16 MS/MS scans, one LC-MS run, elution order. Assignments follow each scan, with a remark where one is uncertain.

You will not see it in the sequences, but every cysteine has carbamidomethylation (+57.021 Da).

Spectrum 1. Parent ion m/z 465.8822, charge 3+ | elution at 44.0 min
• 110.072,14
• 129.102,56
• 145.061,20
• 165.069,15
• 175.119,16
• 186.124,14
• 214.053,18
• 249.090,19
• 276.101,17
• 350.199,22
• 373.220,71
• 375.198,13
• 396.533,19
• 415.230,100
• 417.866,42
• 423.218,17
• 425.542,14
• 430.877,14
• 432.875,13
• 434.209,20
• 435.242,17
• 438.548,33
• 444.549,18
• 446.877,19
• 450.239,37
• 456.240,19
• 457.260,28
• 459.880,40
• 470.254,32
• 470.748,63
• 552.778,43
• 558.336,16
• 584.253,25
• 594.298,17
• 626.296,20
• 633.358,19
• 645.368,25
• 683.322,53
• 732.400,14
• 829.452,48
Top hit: GSM[Oxidation]M[Oxidation]QPSSGKPTR
How sure: 99%
Ions assigned: b2+ 145.061; y1+ 175.119; int. GK 186.124; int. M[Oxidation]Q 276.101; y3+ 373.220; y8++ 415.230; y11+++ 417.866; precursor-CH4SO+++ 444.549; y12+++ 446.877; precursor-H2O+++ 459.880; y9-H2O++ 470.254; y9-NH3++ 470.748; y10++ 552.778; y5+ 558.336; y11-CH4SO++ 594.298; y11++ 626.296; y6+ 645.368; y7+ 732.400; y8+ 829.452

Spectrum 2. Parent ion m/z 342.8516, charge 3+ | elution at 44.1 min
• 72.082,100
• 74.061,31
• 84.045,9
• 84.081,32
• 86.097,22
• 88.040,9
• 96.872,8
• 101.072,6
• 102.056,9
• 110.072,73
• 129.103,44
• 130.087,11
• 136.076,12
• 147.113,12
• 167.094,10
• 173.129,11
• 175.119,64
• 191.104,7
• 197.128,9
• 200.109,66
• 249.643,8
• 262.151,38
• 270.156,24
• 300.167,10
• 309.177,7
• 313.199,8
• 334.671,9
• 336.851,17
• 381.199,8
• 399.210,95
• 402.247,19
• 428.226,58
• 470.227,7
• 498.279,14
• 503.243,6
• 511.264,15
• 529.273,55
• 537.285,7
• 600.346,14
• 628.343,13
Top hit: RGVDTVHSR
How sure: 90%
Ions assigned: V immonium 72.082; T immonium 74.061; D immonium 88.040; H immonium 110.072; y1+ 175.119; y3-H2O++ 191.104; y3++ 200.109; y4++ 249.643; y2+ 262.151; y5++ 300.167; b3+ 313.199; precursor-H2O+++ 336.851; y3-H2O+ 381.199; y3+ 399.210; b4+ 428.226; y4+ 498.279; b5-H2O+ 511.264; b5+ 529.273; a6+ 600.346; b6+ 628.343

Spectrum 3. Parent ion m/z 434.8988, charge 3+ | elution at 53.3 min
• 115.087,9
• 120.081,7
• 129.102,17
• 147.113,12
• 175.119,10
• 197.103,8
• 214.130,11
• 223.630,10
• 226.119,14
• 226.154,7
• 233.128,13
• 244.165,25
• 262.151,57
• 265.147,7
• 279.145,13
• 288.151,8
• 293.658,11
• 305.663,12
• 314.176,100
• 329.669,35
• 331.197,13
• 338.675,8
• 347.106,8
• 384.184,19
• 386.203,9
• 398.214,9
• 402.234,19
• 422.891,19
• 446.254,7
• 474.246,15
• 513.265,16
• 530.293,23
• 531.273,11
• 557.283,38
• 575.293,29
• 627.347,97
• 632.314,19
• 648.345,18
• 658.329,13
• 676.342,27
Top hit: GRPYTTPQASPK
How sure: 99%
Ions assigned: y1-H2O+ 129.102; y1+ 147.113; b2-NH3+ 197.103; b2+ 214.130; int. PQ 226.119; y2-H2O+ 226.154; y2+ 244.165; b5-H2O++ 279.145; b5++ 288.151; y6-NH3++ 305.663; y6++ 314.176; b6-H2O++ 329.669; y3+ 331.197; b6++ 338.675; y4+ 402.234; a4+ 446.254; b4+ 474.246; y5-NH3+ 513.265; y5+ 530.293; b5-H2O+ 557.283; b5+ 575.293; y6+ 627.347; a6+ 648.345; b6-H2O+ 658.329; b6+ 676.342

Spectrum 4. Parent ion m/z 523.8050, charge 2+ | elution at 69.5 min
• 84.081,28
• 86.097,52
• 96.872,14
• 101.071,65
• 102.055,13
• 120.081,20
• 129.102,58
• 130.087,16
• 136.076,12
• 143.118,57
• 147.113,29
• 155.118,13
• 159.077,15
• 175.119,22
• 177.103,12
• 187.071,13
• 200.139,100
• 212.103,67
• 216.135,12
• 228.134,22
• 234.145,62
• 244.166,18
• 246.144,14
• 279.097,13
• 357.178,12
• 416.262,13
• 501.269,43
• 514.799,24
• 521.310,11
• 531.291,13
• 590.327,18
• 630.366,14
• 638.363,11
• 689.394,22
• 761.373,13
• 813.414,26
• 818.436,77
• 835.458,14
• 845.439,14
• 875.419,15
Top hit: [Gln->pyro-Glu]-QLALEHKPK
How sure: 90%
Ions assigned: K-NH3 immonium 84.081; L/I immonium 86.097; Q immonium 101.071; E immonium 102.055; y1-H2O+ 129.102; y1-NH3+ 130.087; y1+ 147.113; y2+ 244.166; precursor-H2O++ 514.799; y5+ 638.363

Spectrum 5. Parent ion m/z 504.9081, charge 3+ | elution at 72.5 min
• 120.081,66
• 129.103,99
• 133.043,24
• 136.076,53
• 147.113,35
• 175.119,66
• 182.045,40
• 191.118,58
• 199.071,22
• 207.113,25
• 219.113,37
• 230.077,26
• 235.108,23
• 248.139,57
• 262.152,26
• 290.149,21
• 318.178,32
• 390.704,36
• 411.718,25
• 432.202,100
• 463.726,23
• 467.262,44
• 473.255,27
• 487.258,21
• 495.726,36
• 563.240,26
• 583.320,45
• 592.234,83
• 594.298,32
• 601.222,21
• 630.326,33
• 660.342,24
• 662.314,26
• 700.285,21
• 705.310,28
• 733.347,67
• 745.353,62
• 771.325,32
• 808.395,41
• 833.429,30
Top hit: HKDELGGALCPCR
How sure: 90%
Ions assigned: C(cam) immonium 133.043; y1+ 175.119; y3+ 432.202; y4+ 592.234; y5+ 705.310; b8+ 808.395

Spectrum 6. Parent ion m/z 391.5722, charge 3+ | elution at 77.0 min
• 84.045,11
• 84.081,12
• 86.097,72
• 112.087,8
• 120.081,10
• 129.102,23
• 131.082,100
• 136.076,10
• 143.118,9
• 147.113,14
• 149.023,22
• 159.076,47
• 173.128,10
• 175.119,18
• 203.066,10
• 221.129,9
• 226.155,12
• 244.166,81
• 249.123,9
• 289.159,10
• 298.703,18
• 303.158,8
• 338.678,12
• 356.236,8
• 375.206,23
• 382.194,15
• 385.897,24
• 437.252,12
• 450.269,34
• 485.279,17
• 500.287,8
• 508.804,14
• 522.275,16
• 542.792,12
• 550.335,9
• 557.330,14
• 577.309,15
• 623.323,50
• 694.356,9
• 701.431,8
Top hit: RLLGRPTFGR
How sure: 90%
Ions assigned: L/I immonium 86.097; R-NH3 immonium 112.087; F immonium 120.081; y1+ 175.119; y5++ 289.159; b5++ 298.703; precursor-NH3+++ 385.897; y9-NH3++ 500.287; y9++ 508.804; y5+ 577.309

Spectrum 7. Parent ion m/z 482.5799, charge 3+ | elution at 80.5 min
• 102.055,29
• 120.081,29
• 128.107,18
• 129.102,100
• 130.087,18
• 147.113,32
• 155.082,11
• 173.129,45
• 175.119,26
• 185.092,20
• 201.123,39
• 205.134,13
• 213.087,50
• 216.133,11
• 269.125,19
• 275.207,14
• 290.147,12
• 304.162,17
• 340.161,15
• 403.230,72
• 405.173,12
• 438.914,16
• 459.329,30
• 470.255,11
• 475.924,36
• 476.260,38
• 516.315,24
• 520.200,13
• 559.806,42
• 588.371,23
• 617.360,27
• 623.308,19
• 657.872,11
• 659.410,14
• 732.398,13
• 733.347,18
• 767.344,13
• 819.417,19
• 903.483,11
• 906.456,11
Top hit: VTPGNASSDTIVER
How sure: 99%
Ions assigned: E immonium 102.055; a2+ 173.129; y1+ 175.119; b2+ 201.123; int. PGN 269.125; y2+ 304.162; int. PGNA 340.161; y3+ 403.230; y4+ 516.315; y5+ 617.360; y12++ 623.308; y7+ 819.417; y8+ 906.456

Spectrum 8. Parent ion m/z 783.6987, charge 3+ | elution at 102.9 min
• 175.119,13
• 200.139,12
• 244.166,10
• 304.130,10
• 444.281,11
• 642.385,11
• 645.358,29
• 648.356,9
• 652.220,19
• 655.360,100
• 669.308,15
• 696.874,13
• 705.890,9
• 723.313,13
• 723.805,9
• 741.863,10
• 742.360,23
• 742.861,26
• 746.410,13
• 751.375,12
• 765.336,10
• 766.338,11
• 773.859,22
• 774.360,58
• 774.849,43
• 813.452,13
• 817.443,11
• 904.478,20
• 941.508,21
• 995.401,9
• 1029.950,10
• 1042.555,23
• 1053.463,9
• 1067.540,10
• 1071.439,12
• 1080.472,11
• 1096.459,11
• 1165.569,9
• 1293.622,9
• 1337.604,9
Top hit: FPYTTQM[Oxidation]EGPNYSATPEGKSK
How sure: 90%
Ions assigned: y6+ 645.358; y7+ 746.410; y8+ 817.443; y9+ 904.478; y10+ 1067.540; b9+ 1071.439

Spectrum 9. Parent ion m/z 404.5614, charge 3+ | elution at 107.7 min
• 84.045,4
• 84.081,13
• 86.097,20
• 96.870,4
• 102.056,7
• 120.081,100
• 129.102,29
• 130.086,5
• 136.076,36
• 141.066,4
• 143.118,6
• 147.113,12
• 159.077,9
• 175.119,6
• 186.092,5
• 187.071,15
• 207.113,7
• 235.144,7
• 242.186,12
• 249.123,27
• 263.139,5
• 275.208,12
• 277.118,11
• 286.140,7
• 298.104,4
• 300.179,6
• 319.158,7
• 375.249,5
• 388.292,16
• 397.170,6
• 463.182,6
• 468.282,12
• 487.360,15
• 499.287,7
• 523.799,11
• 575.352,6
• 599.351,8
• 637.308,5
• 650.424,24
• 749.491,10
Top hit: FEGEVYVLKK
How sure: 99%
Ions assigned: E-H2O immonium 84.045; K-NH3 immonium 84.081; L/I immonium 86.097; E immonium 102.056; F immonium 120.081; y1-H2O+ 129.102; y1-NH3+ 130.086; Y immonium 136.076; y1+ 147.113; int. EG-CO 159.077; int. EG 187.071; int. VY-CO 235.144; int. LK 242.186; a2+ 249.123; int. VY 263.139; y2+ 275.208; b2+ 277.118; int. GEV 286.140; y6++ 375.249; y3+ 388.292; b4+ 463.182; y8++ 468.282; y4+ 487.360; y9-H2O++ 523.799; y5+ 650.424; y6+ 749.491

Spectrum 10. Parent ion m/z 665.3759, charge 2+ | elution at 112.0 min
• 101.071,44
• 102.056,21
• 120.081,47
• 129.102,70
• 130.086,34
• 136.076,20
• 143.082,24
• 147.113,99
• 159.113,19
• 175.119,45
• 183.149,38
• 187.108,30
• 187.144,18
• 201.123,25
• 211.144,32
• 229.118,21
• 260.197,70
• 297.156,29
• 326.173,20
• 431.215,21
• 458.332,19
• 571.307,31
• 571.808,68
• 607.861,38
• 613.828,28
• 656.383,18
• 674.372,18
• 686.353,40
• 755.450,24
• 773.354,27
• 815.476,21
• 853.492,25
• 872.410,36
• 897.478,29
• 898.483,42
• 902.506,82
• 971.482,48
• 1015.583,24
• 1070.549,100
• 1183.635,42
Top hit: DVGLSREDVVIK
How sure: 90%
Ions assigned: E immonium 102.056; y1-H2O+ 129.102; y1-NH3+ 130.086; y1+ 147.113; a2+ 187.108; y2+ 260.197; y4+ 458.332; y11++ 607.861; b8+ 872.410; b9+ 971.482; b10+ 1070.549; b11+ 1183.635

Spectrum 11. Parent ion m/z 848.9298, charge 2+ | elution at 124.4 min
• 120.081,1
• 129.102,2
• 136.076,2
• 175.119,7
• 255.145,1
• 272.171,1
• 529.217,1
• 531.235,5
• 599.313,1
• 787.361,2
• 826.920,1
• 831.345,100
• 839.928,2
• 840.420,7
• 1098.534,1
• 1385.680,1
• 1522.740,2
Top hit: RAELETSISSGYLDR
How sure: 60%
Ions assigned: Y immonium 136.076; y1+ 175.119; b5+ 599.313; precursor-H2O++ 839.928; precursor-NH3++ 840.420; y10+ 1098.534; b14+ 1522.740

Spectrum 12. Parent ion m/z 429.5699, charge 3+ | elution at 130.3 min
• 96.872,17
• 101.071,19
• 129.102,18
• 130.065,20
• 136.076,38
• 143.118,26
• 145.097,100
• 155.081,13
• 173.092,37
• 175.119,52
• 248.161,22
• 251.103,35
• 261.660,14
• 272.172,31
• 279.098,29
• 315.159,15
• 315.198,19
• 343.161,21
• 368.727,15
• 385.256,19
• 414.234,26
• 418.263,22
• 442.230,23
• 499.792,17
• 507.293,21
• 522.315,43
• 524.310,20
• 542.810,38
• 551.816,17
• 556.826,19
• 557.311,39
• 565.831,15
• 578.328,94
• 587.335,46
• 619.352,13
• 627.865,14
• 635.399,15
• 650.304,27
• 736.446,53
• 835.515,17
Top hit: TADYVTLHIPR picked at isotope +1
How sure: 90%
Ions assigned: Y immonium 136.076; a2+ 145.097; b2-H2O+ 155.081; b2+ 173.092; y1+ 175.119; int. DY-CO 251.103; y4++ 261.660; y2+ 272.172; int. DY 279.098; y6++ 368.727; y3+ 385.256; y7++ 418.263; y8++ 499.792; y4+ 522.315; y9++ 557.311; y5+ 635.399; y6+ 736.446; y7+ 835.515

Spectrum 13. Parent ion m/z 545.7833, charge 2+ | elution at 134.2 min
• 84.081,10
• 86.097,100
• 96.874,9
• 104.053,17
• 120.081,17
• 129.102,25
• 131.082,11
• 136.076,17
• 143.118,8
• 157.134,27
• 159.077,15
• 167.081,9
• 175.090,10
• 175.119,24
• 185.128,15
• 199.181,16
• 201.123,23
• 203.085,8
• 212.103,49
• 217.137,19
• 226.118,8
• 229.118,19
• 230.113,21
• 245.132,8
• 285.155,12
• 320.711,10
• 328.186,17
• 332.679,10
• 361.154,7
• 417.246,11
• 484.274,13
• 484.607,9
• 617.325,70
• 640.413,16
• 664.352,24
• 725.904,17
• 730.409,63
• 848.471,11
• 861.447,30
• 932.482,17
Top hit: ASAMLAELER
How sure: 99%
Ions assigned: L/I immonium 86.097; M immonium 104.053; a2+ 131.082; int. LA-CO 157.134; b2+ 159.077; int. AM-CO 175.090; y1+ 175.119; int. LA 185.128; int. AM 203.085; b3-H2O+ 212.103; int. ML-CO 217.137; b3+ 230.113; int. ML 245.132; b4+ 361.154; y3+ 417.246; y5+ 617.325; y6+ 730.409; y7+ 861.447; y8+ 932.482

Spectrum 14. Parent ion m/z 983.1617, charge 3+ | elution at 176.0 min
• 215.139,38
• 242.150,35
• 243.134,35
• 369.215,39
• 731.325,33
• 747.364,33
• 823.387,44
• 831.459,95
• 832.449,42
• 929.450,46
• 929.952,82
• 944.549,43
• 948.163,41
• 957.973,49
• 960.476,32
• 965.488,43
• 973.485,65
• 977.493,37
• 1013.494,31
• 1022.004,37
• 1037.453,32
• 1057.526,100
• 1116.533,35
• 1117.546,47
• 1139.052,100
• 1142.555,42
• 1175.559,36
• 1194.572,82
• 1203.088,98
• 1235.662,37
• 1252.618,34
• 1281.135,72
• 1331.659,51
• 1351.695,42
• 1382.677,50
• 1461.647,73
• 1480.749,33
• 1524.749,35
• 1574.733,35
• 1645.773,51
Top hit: ALTTGVQYAQGLVALGGDDEQLEKDNNK
How sure: 99%
Ions assigned: int. LT 215.139; int. QL 242.150; int. LE 243.134; b4-H2O+ 369.215; y13++ 731.325; y6+ 747.364; y15++ 823.387; y17++ 929.450; y17++ isotope 929.952; y18++ 957.973; precursor-NH3+++ 977.493; y19-NH3++ 1013.494; y19++ 1022.004; y20++ 1057.526; y9+ 1117.546; y21++ 1139.052; y22-NH3++ 1194.572; y22++ 1203.088; y23++ 1252.618; y24++ 1281.135; y25++ 1331.659; y13+ 1461.647; y14+ 1574.733; y15+ 1645.773

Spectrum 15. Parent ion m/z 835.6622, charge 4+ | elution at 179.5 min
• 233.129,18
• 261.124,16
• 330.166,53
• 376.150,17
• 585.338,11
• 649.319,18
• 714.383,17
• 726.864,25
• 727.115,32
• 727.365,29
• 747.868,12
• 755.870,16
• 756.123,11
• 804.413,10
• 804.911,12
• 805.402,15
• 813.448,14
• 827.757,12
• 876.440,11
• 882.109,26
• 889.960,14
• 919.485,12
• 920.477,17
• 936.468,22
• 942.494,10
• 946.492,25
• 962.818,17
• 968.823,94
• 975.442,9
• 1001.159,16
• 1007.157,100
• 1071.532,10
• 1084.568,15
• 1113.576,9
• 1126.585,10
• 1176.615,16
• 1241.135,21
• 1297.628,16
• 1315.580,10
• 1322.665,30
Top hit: [Acetyl]-TLDPYYETM[Oxidation]YILRPDIPEEEVESHLTK
How sure: 90%
Ions assigned: y5+ 585.338; y11++ 649.319; y6+ 714.383; y7+ 813.448; y15++ 889.960; y8+ 942.494; y16++ 946.492; y9+ 1071.532; y18++ 1084.568; y11+ 1297.628

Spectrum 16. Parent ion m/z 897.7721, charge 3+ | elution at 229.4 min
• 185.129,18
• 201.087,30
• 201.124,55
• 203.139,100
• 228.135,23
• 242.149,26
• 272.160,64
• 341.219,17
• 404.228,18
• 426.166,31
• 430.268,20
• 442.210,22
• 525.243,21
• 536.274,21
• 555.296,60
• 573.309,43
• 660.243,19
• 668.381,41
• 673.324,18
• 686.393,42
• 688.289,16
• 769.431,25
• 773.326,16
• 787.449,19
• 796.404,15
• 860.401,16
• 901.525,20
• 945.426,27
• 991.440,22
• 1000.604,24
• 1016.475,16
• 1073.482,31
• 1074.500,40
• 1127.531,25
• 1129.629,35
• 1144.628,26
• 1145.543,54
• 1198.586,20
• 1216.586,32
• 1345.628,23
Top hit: TVAMGLLTGDDAAEAGTYFDYVVGALA
How sure: 90%
Ions assigned: y2-H2O+ 185.129; int. AE 201.087; b2+ 201.124; y2+ 203.139; int. VGA 228.135; int. GAL 242.149; b3+ 272.160; int. VGAL 341.219; int. YFD 426.166; y5+ 430.268; b5-H2O+ 442.210; b6-H2O+ 555.296; b6+ 573.309; b7-H2O+ 668.381; b7+ 686.393; b8-H2O+ 769.431; b8+ 787.449; b11+ 1074.500; b12-H2O+ 1127.531; b12+ 1145.543; b13-H2O+ 1198.586; b13+ 1216.586; b14+ 1345.628

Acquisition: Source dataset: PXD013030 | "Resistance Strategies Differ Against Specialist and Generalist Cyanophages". Conditions of this sample: organism: Synechococcus; treatment: cyanophage infection. Digestion protease: trypsin. The measurements used Q Exactive as the mass spectrometer and HCD for fragmentation.